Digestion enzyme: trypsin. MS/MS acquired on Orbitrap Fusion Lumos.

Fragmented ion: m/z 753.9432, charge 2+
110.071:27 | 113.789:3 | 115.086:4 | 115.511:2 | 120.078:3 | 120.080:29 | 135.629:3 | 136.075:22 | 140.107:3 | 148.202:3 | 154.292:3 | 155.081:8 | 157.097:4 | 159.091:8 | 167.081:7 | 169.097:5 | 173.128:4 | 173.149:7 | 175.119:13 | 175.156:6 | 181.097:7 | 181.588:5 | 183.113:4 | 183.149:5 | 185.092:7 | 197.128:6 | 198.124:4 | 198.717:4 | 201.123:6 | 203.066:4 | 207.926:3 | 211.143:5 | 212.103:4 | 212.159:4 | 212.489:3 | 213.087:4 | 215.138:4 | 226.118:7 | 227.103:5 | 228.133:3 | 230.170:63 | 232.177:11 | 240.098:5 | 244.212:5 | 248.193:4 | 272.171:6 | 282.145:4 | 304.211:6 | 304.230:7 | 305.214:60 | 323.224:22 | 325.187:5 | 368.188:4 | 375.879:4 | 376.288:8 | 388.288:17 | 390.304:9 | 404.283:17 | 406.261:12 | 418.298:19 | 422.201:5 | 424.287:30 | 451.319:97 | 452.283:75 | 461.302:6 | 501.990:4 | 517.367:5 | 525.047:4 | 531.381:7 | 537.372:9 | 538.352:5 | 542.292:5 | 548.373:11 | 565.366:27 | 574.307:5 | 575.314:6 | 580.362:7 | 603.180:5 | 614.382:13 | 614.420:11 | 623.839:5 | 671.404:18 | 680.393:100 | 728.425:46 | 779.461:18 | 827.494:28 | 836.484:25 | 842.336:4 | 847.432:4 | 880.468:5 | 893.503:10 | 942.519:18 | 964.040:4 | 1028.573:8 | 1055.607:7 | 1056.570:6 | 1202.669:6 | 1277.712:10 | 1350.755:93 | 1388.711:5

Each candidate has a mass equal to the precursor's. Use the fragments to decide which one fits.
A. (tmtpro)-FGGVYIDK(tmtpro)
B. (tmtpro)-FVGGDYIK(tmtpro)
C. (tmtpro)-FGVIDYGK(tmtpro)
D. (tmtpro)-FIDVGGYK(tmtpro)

Answer D: (tmtpro)-FIDVGGYK(tmtpro).

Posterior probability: 99%
Peak annotations:
m/z 680.393: b3
m/z 451.319: y1
m/z 452.283: b1
m/z 305.214: intact tag
m/z 728.425: y4
m/z 424.287: a1
m/z 120.080: immonium F
m/z 827.494: y5
m/z 565.366: b2
m/z 836.484: b5
m/z 136.075: immonium Y
m/z 671.404: y3
m/z 942.519: y6
m/z 779.461: b4
m/z 614.382: y2
m/z 893.503: b6
m/z 537.372: a2
m/z 1028.573: a7
m/z 1055.607: y7
m/z 1056.570: b7
m/z 157.097: int VG